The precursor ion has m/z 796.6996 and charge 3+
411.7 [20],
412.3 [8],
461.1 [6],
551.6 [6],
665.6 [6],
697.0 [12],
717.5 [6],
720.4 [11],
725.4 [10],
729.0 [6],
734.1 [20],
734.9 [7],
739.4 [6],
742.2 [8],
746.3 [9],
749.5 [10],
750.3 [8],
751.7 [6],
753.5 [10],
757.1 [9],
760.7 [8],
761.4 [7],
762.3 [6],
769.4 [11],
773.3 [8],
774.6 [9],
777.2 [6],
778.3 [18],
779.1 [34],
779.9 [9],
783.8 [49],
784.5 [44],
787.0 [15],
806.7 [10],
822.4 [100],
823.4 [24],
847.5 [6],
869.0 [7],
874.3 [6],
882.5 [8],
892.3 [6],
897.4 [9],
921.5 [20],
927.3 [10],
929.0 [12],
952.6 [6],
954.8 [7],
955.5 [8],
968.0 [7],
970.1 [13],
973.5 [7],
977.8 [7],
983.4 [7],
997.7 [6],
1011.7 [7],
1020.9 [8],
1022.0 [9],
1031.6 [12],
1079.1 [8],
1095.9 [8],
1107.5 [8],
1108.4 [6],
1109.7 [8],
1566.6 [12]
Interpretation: FAETDN[Deamidated]AFVIDGWVPSDQYGR (confidence 85%)
PTMs: deamidation on N6
Theoretical neutral mass: 2387.0706 Da
Error: +2.7 ppm
Matched intensity: 38%
Measured neutral mass: 2387.077 Da
Peak labels: y(6) = 725.4, y(7) = 822.4, y(7)^2+ = 411.7, y(8) = 921.5, y(12)^2+ = 697.0, y(13)^2+ = 746.3, y(18)^2+ = 1020.9, b(8) = 897.4, b(10) = 1109.7, b(14) = 1566.6, b(14)^2+ = 783.8, b(18)^2+ = 997.7, b(19)^2+ = 1079.1, y(7) isotope = 823.4

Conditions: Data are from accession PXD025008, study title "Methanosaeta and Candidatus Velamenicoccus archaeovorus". Sample conditions: run type: fraction series; organism: Methanosaeta and Candidatus Velamenicoccus archaeovorus (enrichment culture); material: cells; medium: methanogenic medium with limonene as carbon source; fraction: gel slice 01. The sample was digested using trypsin. Mass spectrometer: LTQ Orbitrap Velos. Fragmentation method: CID. Fragment tolerance: 0.5 m/z.